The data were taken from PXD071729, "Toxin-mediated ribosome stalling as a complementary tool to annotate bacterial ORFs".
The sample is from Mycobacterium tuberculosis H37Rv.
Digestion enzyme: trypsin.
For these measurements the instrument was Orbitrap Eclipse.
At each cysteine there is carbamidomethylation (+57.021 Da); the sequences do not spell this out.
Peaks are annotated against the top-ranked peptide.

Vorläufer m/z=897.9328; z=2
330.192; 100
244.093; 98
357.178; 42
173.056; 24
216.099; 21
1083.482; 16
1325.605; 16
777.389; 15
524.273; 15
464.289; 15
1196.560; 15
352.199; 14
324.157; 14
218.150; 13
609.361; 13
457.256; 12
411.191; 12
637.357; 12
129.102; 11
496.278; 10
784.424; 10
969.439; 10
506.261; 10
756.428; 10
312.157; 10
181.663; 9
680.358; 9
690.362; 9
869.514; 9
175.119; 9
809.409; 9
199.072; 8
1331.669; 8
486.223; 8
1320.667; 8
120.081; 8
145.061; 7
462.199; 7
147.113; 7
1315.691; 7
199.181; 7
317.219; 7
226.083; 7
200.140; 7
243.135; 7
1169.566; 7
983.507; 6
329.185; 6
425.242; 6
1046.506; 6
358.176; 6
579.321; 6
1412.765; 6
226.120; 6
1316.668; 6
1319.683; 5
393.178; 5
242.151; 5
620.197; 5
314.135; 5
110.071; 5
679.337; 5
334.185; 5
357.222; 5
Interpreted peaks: 147.113 = y1 +K, 218.150 = y2 +A, 317.219 = y3 +V, 464.289 = y4 +F, 579.321 = y5 +D, 680.358 = y6 +T, 809.409 = y7 +E, 969.439 = y8 +C, 1083.482 = y9 +N, 1196.560 = y10 +L, 1325.605 = y11 +E, 173.056 = b2 +DG, 244.093 = b3 +A, 357.178 = b4 +L, 129.102 = y1-18, 200.140 = y2-18, 226.083 = b3-18, 145.061 = a2, 216.099 = a3, 329.185 = a4, 242.151 = internal-GAL, 243.135 = internal-IE, 120.081 = F immonium
Best match: DGALIELNCETDFVAK (almost certain)
Mass error: +0.3 ppm
Intensity explained: 46%
Backbone bonds with an ion: 14 of 15
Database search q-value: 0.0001
Residues whose order the peaks leave open: D1-G2